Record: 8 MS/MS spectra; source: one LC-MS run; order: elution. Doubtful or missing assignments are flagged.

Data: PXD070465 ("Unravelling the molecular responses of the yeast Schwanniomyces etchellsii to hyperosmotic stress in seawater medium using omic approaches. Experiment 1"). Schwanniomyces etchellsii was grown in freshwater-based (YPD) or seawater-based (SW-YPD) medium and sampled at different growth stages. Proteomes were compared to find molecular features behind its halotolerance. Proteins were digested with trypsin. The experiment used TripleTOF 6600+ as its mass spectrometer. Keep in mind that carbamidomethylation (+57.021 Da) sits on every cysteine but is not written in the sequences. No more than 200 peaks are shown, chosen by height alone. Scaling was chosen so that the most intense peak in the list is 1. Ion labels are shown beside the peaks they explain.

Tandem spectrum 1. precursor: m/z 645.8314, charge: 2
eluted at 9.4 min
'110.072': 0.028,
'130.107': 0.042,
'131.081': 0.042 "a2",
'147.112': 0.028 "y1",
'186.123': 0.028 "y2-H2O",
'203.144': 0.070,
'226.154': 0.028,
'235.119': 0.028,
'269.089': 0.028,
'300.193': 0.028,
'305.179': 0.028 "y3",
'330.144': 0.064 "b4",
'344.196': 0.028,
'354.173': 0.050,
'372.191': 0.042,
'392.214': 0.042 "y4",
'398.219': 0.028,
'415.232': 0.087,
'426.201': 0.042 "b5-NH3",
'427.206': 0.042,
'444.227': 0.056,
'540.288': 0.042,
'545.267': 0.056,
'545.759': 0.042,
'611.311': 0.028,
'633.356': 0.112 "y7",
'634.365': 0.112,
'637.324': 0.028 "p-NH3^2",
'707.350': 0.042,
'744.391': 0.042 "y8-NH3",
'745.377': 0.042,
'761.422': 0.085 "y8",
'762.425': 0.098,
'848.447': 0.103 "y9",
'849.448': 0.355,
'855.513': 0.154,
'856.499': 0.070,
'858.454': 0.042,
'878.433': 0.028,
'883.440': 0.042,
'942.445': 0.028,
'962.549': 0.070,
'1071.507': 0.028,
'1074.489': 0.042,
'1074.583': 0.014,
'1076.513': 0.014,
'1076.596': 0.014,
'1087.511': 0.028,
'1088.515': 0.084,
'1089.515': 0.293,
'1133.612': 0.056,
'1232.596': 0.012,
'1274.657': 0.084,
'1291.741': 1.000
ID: ASGNLSQGALSTGK - fairly confident, 85%
Elemental formula: C52H91N17O21
Calculated mass: 1289.6575 Da
Bonds covered: 7 of 13
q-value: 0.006

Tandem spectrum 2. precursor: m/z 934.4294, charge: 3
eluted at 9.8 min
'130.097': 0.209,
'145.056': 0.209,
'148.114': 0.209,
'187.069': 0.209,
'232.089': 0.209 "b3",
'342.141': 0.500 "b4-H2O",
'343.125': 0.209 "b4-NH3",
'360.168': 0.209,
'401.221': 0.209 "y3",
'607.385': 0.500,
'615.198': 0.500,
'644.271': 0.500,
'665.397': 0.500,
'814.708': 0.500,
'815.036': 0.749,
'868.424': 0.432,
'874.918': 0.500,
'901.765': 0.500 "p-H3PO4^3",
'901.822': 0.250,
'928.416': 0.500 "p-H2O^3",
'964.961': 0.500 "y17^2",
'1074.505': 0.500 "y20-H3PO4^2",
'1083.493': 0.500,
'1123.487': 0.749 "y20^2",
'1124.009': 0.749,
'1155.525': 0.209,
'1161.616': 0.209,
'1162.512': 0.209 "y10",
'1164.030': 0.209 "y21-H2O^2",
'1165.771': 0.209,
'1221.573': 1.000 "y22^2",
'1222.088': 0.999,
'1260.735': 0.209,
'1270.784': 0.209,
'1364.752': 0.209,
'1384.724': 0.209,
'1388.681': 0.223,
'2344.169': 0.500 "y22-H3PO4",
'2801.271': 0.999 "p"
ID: SGSQPVSETGSEVHTRPETAS(+79.97)PVPER - tentative, 45%; else SGSQPVSETGSEVHTRPET(+79.97)ASPVPER - doubtful, 10%

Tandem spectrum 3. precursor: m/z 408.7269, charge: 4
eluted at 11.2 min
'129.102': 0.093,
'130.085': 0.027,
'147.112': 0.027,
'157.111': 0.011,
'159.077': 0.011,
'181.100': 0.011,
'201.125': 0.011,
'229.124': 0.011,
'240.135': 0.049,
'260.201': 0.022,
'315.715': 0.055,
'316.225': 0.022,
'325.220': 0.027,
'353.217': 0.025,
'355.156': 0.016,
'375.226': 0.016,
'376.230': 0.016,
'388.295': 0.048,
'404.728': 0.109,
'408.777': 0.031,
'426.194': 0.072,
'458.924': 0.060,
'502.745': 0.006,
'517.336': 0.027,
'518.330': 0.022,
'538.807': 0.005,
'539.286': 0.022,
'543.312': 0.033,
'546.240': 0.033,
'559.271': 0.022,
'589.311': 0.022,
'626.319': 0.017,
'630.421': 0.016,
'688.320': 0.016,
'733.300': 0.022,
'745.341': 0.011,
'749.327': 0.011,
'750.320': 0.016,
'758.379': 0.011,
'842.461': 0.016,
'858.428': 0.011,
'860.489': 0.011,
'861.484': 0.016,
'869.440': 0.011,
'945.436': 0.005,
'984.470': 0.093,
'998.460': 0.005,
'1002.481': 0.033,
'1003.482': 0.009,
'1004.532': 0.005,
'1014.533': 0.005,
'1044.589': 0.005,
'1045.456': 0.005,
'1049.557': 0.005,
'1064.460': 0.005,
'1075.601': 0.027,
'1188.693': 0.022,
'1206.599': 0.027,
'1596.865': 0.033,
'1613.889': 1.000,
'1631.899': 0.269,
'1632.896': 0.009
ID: no peptide assigned

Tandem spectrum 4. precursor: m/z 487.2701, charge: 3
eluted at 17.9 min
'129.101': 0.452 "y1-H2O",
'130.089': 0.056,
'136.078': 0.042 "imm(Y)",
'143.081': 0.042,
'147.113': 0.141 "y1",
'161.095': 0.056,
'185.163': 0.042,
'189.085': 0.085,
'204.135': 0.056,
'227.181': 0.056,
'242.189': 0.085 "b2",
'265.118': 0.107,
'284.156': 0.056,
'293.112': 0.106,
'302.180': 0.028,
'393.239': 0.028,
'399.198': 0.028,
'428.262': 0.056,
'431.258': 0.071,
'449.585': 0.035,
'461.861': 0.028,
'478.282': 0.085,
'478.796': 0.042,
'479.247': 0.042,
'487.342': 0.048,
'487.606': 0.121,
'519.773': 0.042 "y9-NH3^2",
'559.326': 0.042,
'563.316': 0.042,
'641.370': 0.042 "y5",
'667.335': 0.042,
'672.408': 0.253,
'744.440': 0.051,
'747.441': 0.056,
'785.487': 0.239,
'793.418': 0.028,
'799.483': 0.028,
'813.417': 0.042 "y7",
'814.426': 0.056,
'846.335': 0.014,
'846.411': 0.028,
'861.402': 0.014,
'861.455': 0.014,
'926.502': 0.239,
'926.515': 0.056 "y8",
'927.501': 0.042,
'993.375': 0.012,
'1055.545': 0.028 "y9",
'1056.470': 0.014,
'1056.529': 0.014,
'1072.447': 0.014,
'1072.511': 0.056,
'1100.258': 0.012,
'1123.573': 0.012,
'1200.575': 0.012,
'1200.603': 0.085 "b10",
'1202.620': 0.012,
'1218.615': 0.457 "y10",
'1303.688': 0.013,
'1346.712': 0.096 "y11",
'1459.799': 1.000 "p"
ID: LKYELGDHMIIK - confident, 98%
Elemental formula: C67H110N16O18S
Calculated mass: 1458.7905 Da
Bonds covered: 8 of 11
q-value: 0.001

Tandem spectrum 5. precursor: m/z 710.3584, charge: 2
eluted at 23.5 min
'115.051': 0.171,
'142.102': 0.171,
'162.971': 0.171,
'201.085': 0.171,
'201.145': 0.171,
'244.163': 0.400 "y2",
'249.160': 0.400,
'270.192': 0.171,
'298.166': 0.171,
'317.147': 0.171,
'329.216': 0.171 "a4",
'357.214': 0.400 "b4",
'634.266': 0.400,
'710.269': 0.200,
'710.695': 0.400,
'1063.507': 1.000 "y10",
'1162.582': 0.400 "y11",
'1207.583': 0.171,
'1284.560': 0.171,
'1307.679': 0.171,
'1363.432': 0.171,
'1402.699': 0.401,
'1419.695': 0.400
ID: SGLVGSQLFGDDPK - tentative, 60%

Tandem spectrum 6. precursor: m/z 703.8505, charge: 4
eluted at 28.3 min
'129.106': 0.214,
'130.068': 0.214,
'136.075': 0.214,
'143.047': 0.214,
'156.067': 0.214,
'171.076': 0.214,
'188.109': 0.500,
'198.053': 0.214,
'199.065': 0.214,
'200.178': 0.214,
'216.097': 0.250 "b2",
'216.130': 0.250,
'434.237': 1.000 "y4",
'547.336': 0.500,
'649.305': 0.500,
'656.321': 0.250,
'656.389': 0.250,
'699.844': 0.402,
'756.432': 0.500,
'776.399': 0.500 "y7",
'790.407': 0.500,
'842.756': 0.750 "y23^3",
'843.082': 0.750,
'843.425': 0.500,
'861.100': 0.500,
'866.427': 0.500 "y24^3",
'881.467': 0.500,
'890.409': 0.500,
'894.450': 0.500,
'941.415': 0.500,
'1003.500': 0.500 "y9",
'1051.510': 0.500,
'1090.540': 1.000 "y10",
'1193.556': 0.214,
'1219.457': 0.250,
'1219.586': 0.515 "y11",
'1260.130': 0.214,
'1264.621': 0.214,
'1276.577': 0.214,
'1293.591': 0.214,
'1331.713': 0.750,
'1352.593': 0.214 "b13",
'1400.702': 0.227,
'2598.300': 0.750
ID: NTASSPDHQDLVSKLESLNNDLTSAR - fairly confident, 90%
Elemental formula: C115H190N36O46
Calculated mass: 2811.3635 Da
Bonds covered: 8 of 25
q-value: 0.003

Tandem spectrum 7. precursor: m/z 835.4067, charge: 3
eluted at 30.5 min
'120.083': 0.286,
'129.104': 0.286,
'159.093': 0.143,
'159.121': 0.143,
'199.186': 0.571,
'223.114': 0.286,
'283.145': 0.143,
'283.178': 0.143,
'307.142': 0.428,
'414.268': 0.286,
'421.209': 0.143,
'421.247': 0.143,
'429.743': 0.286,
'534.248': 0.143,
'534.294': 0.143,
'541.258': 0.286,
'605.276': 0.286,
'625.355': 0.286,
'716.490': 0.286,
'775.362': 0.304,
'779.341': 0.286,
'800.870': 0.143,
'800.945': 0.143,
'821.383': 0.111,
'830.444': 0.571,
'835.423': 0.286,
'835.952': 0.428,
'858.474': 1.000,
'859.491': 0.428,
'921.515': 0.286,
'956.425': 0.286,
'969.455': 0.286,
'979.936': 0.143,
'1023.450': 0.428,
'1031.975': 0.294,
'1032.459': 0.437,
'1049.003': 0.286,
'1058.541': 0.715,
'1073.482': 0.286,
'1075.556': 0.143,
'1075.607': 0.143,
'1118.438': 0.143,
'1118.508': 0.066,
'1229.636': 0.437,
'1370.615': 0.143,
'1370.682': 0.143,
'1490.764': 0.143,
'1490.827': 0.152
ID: no reliable match

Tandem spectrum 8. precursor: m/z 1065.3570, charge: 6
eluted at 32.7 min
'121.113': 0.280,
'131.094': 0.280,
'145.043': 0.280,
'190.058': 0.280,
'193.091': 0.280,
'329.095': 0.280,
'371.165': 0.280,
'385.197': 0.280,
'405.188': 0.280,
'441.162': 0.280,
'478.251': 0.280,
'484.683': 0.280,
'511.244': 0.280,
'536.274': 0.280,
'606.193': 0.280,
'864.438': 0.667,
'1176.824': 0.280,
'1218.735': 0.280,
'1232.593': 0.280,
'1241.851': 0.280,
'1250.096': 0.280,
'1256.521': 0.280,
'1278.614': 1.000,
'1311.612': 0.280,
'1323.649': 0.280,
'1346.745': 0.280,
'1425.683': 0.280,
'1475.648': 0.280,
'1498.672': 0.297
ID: unidentified